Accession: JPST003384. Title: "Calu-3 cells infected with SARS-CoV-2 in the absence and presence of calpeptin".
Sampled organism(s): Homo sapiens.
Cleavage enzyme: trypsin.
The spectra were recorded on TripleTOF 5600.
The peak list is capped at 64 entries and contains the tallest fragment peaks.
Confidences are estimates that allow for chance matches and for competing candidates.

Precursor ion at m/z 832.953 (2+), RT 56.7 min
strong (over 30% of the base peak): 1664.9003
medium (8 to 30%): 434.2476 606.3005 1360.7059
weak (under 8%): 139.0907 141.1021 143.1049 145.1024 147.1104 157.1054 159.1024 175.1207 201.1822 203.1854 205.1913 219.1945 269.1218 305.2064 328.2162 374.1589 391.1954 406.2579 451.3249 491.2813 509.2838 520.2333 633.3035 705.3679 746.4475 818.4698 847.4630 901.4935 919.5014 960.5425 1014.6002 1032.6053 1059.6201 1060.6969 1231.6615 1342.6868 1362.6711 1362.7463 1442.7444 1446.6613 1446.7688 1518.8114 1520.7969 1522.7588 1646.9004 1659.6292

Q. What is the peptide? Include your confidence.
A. [iTRAQ8plex]-EGDVLTLLESER (confident, 99%)

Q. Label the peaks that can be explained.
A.
175.1207	y_1
391.1954	y_3
406.2579	a_1
434.2476	b_1
491.2813	b_2
520.2333	y_4
606.3005	b_3
705.3679	b_4
818.4698	b_5
847.4630	y_7
901.4935	b_6-H2O
919.5014	b_6
960.5425	y_8
1014.6002	b_7-H2O
1032.6053	b_7
1059.6201	y_9
1231.6615	y_11

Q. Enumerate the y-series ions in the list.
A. y1, y3, y4, y7, y8, y9 and y11.

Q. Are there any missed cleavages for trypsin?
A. The peptide contains none.

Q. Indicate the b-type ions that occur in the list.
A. b1, b2, b3, b4, b5, b6 and b7.

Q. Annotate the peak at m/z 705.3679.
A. The ion at m/z 705.3679 is b_4, corresponding to the first 4 residues (EGDV), charge 1+.